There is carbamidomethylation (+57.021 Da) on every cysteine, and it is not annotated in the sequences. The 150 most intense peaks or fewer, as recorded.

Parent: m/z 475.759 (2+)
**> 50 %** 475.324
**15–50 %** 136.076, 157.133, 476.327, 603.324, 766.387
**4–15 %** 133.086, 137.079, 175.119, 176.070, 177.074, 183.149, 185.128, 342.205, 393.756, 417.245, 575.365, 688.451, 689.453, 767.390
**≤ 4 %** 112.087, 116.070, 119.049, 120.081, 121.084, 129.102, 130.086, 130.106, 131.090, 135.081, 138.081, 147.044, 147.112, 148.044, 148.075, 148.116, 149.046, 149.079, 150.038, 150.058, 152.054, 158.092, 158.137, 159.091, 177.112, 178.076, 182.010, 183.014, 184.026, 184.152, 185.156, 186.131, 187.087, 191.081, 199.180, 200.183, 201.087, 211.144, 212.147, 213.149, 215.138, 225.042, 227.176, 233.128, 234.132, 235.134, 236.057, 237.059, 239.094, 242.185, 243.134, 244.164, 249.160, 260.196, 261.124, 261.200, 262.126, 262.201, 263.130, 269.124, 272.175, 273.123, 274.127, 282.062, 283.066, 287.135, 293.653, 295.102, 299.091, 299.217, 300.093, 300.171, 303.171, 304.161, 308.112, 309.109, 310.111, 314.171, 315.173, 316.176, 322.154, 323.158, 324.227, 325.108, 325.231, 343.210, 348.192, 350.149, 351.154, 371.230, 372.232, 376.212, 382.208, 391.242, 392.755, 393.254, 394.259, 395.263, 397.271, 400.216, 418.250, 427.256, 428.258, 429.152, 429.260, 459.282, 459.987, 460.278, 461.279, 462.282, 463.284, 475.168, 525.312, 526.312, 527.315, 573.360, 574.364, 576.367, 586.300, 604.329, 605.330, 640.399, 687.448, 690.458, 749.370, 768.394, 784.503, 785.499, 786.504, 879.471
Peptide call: ALYWLER
Conf.: fairly high, 95%
Elemental formula: C46H67N11O11 | Monoisotopic mass: 949.5022 Da | Intensity explained: 34% | Cleavages seen: 6 of 6
Fragment assignments: immonium Y at 136.076; y5 at 766.387; a2 at 157.133; y4 at 603.324; y3 at 417.245; y1 at 175.119; y5 isotope at 767.390; immonium Y isotope at 137.079; b2 at 185.128; y4 isotope at 604.329; internal-YW at 350.149; internal-YW-CO at 322.154; y3 isotope at 418.250; y2 at 304.161; immonium W at 159.091; y3-NH3 at 400.216; a2 isotope at 158.137; immonium Y 2nd isotope at 138.081; y2-NH3 at 287.135; internal-LE at 243.134; y5 2nd isotope at 768.394; y4-NH3 at 586.300; internal-WL-CO at 272.175; y6 at 879.471; internal-LE-CO at 215.138; b2 isotope at 186.131; internal-WL at 300.171; internal-YW-CO isotope at 323.158; y1-NH3 at 158.092; b3 at 348.192; internal-YW isotope at 351.154; y4 2nd isotope at 605.330; immonium R-NH3 at 112.087; y4-NH3 2+ at 293.653

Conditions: The digestion used trypsin. How were the spectra acquired? On Q Exactive, using HCD.